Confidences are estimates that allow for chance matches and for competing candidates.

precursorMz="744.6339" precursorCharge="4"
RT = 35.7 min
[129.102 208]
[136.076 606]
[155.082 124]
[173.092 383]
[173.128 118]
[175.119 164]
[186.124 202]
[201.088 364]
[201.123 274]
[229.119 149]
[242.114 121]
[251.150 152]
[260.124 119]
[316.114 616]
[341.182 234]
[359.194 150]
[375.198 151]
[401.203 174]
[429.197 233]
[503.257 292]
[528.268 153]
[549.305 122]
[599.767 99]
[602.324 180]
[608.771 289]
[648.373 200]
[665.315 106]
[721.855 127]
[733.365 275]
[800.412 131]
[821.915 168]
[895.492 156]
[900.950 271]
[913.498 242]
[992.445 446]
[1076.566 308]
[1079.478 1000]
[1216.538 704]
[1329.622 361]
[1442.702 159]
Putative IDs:
1. AEDLVGKSLYVSATVILHSGSDMVQAER	99%
Molecular formula: C128H211N35O44S
Theoretical neutral mass: 2974.5070 Da
Precursor error: -0.2 ppm
Intensity explained: 91%
Source protein: Complement C3 (C3, P01024)
Location: 316-343
Neutral mass: 2974.506 Da
Peaks accounted for:
175.119 y1
375.198 y3
503.257 y4
602.324 y5
733.365 y6
992.445 y9
1079.478 y10
1216.538 y11
608.771 y11(2+)
1329.622 y12
665.315 y12(2+)
1442.702 y13
721.855 y13(2+)
821.915 y15(2+)
900.950 y17(2+)
201.088 b2
316.114 b3
429.197 b4
528.268 b5
800.412 b8
913.498 b9
1076.566 b10
599.767 y11-H2O(2+)
895.492 b9-H2O
173.092 a2
401.203 a4
173.128 int. SL-CO
186.124 int. GK
201.123 int. SL
229.119 int. DL
242.114 int. SAT-H2O
251.150 int. LH
260.124 int. SAT
359.194 int. VSAT
136.076 imm Y

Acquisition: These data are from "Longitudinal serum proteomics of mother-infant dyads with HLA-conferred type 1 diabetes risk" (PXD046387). Biological source: Homo sapiens. Sample conditions: material: serum; clinical group: HLA-conferred type 1 diabetes risk. Proteolysis was carried out with trypsin. Instrument: Q Exactive HF (fragmentation by HCD).